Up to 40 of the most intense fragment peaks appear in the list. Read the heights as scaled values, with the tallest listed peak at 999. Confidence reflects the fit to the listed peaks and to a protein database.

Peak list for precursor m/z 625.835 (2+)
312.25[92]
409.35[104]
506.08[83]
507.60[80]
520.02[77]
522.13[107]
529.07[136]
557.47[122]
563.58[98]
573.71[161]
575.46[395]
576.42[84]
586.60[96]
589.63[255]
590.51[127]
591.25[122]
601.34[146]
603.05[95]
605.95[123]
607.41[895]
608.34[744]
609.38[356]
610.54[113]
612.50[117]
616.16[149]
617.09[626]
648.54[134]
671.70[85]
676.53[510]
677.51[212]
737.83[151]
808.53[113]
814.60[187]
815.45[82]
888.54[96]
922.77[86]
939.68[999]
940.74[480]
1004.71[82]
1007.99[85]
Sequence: [Gln->pyro-Glu]-QSLPPGLTVQDL
Certainty: 0.95
Mods: cyclisation to pyroglutamate on the N-terminus
Formula: C56H91N13O19
Monoisotopic mass: 1249.6554 Da
Protein: 60S ribosomal protein L38 (SELMODRAFT_270247, D8QP43)
Organism: Selaginella moellendorffii
Stretches of unproven order: Q1-L3, P5-G6, T8-Q10, D11-L12
Fragment annotation:
312.25	b3
409.35	b4
557.47	y5-H2O
563.58	b6
575.46	y5
576.42	y5 M+1
617.09	precursor-H2O^2+
676.53	b7
677.51	b7 M+1
939.68	y9
940.74	y9 M+1
1004.71	b10

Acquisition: Organism of origin: Selaginella moellendorffii. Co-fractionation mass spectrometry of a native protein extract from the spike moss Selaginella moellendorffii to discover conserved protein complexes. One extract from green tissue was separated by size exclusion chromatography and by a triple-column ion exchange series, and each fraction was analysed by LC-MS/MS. Experimental condition: run type: fraction series; material: green tissue; extract: native protein extract, size exclusion chromatography; fraction: SEC fraction 06. Enzyme: trypsin. Acquisition instrument: Orbitrap Fusion Lumos. The fragment scans are low resolution (about ±0.5 m/z).